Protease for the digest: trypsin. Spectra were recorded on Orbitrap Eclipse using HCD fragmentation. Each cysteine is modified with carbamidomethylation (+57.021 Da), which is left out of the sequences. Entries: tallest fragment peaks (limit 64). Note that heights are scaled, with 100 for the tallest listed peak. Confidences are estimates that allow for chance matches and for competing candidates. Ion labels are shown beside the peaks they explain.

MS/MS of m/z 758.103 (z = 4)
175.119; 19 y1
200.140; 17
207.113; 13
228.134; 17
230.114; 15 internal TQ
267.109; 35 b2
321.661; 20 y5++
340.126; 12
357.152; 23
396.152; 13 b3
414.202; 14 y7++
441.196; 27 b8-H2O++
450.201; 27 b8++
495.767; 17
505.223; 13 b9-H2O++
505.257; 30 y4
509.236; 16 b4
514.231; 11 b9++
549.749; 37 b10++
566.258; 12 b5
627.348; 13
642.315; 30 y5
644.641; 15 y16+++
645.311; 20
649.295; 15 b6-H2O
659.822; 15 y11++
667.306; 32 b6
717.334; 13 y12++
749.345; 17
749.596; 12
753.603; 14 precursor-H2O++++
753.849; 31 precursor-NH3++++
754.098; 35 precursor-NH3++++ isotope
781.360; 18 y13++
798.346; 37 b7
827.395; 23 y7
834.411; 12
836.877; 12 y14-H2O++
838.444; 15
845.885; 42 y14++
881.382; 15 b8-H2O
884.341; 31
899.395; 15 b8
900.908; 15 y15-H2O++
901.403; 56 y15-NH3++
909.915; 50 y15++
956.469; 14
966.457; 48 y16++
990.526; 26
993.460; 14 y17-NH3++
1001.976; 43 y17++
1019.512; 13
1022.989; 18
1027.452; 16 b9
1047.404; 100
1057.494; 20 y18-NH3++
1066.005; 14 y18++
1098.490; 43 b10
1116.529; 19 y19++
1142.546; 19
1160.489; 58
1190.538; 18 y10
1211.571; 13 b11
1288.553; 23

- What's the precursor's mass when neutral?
  3028.383 Da, from (m/z − 1.00728) × 4.

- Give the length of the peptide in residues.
  It has 26 residues.

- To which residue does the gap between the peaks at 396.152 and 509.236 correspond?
  A gap of 113.084 fits leucine or isoleucine (L/I), residue mass 113.084.

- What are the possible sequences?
  HEELGTMTQALQEQDKTFDNAHAQMR (99%)

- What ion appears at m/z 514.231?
  That's b9++ at m/z 514.231, in other words the first 9 residues (HEELGTMTQ), charge 2+.

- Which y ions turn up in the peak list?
  y1, y4, y5, y7, y10, y11, y12, y13, y14, y15, y16, y17, y18 and y19.

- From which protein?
  Protein PML (A0A8C2LMX5), residues 233 to 258 (other genes whose proteins hold it: 2).

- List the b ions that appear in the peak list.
  b2, b3, b4, b5, b6, b7, b8, b9, b10 and b11.